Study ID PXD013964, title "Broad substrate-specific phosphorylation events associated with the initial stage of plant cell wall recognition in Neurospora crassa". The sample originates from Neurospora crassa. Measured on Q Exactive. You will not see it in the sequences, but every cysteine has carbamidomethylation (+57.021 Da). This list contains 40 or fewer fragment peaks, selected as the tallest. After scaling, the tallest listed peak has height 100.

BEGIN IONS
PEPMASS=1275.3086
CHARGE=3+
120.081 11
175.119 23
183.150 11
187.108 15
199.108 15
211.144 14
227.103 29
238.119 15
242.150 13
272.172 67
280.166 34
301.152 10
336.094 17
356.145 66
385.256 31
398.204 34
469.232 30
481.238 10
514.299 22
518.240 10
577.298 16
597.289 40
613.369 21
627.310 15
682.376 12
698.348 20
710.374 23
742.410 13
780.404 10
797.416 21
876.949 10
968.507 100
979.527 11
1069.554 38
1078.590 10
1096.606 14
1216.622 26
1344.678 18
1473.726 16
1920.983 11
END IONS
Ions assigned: none made
Top candidate: no confident match